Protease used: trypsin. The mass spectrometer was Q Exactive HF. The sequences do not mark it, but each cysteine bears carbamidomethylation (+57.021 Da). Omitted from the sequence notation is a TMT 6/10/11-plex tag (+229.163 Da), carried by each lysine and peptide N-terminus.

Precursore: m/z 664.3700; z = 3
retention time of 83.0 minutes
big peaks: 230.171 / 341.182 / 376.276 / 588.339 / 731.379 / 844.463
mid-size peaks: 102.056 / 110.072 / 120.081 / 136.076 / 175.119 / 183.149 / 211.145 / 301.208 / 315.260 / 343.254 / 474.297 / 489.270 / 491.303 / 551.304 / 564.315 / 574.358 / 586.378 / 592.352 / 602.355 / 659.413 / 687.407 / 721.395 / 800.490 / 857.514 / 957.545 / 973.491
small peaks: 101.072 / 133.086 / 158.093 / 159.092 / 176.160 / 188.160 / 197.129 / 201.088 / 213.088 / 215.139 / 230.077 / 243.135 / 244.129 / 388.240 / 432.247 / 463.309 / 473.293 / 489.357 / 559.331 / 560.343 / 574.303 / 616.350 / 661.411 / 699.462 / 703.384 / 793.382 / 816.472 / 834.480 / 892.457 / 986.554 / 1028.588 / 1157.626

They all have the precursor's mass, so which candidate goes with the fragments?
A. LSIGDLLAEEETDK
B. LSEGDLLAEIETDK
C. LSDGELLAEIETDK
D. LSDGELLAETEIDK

B

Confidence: 99%
Assigned peaks:
376.276  y1
491.303  y2
592.352  y3
721.395  y4
834.480  y5
343.254  b1
559.331  b3
616.350  b4
731.379  b5
844.463  b6
957.545  b7
1028.588  b8
1157.626  b9
473.293  y2-H2O
703.384  y4-H2O
816.472  y5-H2O
315.260  a1
102.056  immonium E
230.171  whole tag